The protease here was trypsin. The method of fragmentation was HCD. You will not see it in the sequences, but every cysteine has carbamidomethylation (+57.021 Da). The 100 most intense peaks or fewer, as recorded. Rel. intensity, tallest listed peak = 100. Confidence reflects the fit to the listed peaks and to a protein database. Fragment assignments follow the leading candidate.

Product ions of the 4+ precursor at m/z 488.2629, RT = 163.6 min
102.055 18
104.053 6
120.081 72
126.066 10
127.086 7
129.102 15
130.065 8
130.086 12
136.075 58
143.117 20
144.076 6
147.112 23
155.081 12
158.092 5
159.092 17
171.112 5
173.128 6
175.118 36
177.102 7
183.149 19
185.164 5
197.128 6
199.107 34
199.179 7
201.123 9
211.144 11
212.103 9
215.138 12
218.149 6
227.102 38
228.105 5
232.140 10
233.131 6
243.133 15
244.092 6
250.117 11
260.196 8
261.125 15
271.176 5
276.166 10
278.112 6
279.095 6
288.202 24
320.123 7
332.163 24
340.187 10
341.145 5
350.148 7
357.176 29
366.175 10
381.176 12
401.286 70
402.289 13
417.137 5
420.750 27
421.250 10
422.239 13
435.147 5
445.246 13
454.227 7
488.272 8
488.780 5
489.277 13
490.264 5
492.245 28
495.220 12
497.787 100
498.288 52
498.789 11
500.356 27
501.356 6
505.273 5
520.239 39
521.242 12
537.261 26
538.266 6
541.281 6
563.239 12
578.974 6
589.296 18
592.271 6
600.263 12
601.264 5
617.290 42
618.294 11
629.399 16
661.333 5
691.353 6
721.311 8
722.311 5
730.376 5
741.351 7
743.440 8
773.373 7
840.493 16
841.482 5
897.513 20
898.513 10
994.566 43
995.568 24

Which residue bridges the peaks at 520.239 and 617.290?
With a residue mass of 97.053, proline (P) matches the gap of 97.051.

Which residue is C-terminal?
Arginine, symbol R.

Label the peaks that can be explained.
| m/z | ion |
|---|---|
| 175.118 | y1 |
| 288.202 | y2 |
| 401.286 | y3 |
| 500.356 | y4 |
| 629.399 | y5 |
| 743.440 | y6 |
| 840.493 | y7 |
| 420.750 | y7^2 |
| 897.513 | y8 |
| 994.566 | y9 |
| 497.787 | y9^2 |
| 243.133 | b2 |
| 357.176 | b3 |
| 520.239 | b4 |
| 617.290 | b5 |
| 730.376 | b6 |
| 158.092 | y1-NH3 |
| 271.176 | y2-NH3 |
| 600.263 | b5-NH3 |
| 215.138 | a2 |
| 492.245 | a4 |
| 589.296 | a5 |
| 127.086 | int PG-CO |
| 155.081 | int PG |
| 183.149 | int PI-CO |
| 199.107 | int PE-CO |
| 211.144 | int PI |
| 212.103 | int PN |
| 227.102 | int PE |
| 244.092 | int EN |
| 250.117 | int NY-CO |
| 278.112 | int NY |
| 340.187 | int IPE |
| 341.145 | int PNE |
| 366.175 | int PGPN |
| 381.176 | int PEPG |
| 495.220 | int PGPNE |
| 592.271 | int PEPGPN |
| 102.055 | imm E |
| 136.075 | imm Y |
| 228.105 | int PE+i |
| 402.289 | y3+i |
| 421.250 | y7^2+i |
| 498.288 | y9^2+i |
| 498.789 | y9^2+2i |
| 501.356 | y4+i |
| 521.242 | b4+i |
| 601.264 | b5-NH3+i |
| 618.294 | b5+i |
| 898.513 | y8+i |
| 995.568 | y9+i |

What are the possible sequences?
1) LENYPIPEPGPNEVLLR (0.99)

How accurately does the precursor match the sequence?
A theoretical m/z of 488.2637 puts the error at -1.7 ppm.

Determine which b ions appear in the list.
b2, b3, b4, b5 and b6.

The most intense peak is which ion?
The peak at m/z 497.787 is y9^2: the last 9 residues (PGPNEVLLR), charge 2+.

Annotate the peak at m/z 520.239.
Ion b4 is the peak at m/z 520.239: the first 4 residues (LENY), charge 1+.